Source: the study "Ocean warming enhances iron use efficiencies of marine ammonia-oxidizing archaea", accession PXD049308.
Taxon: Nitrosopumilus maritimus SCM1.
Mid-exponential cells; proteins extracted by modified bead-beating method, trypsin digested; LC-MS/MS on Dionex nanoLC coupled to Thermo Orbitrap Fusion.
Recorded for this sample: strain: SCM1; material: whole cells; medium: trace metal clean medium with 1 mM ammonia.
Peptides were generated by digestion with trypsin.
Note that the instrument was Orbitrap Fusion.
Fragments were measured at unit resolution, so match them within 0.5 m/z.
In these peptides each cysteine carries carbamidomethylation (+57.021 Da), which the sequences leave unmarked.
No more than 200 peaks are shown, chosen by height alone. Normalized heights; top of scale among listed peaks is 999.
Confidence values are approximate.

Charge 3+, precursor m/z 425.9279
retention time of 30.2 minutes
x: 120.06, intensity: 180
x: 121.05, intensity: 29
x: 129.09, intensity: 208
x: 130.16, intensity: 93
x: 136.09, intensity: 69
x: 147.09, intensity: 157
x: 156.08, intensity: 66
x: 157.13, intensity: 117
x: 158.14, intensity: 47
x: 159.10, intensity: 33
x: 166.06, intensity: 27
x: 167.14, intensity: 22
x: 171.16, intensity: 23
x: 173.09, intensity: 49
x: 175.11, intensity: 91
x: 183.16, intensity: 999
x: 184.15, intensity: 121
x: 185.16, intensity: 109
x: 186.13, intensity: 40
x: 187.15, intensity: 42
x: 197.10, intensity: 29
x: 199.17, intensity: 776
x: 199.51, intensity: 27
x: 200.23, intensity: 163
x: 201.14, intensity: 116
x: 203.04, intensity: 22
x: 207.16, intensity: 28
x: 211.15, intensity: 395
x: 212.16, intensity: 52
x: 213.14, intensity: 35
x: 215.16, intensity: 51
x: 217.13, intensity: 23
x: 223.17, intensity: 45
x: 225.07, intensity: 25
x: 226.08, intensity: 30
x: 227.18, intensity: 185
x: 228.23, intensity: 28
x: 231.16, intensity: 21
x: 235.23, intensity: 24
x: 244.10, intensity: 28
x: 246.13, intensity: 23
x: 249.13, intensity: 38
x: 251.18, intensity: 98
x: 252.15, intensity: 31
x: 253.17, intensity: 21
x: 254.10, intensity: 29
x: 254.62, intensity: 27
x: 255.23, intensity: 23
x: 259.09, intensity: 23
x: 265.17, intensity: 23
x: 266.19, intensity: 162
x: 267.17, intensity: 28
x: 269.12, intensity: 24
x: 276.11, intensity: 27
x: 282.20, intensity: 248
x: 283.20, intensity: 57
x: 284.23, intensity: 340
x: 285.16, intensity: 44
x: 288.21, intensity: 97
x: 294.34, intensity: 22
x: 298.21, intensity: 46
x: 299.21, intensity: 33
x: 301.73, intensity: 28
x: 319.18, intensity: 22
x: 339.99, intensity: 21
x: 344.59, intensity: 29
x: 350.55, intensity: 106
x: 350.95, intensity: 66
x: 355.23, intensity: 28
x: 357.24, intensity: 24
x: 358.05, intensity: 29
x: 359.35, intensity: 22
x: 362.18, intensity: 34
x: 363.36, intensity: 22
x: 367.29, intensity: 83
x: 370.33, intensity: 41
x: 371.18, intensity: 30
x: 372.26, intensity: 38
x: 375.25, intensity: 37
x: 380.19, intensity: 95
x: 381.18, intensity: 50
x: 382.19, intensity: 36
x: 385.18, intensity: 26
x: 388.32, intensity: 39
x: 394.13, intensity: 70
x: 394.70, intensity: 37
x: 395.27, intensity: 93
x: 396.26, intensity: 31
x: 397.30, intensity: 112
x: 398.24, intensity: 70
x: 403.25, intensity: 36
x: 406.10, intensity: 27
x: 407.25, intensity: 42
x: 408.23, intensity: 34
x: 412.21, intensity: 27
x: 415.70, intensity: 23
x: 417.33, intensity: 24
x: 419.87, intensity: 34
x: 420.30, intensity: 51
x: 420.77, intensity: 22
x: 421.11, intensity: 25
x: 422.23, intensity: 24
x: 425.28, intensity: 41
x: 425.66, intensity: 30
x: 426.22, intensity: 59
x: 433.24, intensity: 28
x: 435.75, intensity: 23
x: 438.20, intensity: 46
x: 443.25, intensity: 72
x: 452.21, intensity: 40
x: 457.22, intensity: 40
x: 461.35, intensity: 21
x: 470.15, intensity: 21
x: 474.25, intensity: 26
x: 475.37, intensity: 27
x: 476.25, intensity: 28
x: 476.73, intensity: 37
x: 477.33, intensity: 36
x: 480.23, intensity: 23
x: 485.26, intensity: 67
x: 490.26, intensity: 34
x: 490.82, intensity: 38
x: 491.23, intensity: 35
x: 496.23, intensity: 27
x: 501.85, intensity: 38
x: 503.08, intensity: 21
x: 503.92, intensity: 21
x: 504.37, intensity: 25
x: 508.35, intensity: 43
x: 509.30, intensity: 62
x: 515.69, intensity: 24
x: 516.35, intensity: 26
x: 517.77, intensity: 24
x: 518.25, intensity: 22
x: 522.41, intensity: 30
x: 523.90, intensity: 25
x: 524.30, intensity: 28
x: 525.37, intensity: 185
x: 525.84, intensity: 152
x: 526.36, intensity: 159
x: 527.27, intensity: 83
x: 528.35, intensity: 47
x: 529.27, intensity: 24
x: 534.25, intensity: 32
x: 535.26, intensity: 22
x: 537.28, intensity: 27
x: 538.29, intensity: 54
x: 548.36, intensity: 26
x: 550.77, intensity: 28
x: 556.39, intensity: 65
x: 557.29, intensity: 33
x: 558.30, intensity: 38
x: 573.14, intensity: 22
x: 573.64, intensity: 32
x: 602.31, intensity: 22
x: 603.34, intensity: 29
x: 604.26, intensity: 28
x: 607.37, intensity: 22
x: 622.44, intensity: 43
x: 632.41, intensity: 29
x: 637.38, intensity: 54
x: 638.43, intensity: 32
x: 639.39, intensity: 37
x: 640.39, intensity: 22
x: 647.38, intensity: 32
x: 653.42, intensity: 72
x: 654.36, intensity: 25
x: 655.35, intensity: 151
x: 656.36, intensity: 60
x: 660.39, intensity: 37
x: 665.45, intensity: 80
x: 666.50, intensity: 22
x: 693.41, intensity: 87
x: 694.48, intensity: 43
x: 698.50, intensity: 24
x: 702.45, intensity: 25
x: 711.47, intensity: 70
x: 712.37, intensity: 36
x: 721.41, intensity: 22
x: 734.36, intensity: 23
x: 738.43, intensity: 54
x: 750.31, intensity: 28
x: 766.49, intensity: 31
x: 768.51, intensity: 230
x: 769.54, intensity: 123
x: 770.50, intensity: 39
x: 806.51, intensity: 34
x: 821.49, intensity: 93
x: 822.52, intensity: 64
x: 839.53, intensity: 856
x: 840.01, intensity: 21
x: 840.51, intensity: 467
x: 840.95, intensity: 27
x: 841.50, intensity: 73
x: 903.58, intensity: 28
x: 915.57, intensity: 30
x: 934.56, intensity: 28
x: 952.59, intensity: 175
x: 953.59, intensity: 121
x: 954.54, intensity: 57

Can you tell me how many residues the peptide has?
Residue count: 11.

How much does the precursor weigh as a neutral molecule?
Computed: 1274.762 Da. Method: (m/z − 1.00728) × 3.

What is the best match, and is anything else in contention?
  ILPIALEELHK, secure

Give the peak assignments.
y1-H2O 129.09 | y1 147.09 | a2 199.17 | b2 227.18 | y2-H2O 266.19 | y2 284.23 | y3 397.30 | y9 2+ 525.37 | y4 526.36 | y5 655.35 | y5 13C 656.36 | y6 768.51 | y6 13C 769.54 | y7-H2O 821.49 | y7 839.53 | y8 952.59 | y8 13C 953.59

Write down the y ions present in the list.
y1, y2, y3, y4, y5, y6, y7, y8 and y9.

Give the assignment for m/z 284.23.
That peak, m/z 284.23, is y2: the last 2 residues (HK), charge 1+.

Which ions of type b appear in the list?
b2.

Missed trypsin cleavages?
None present.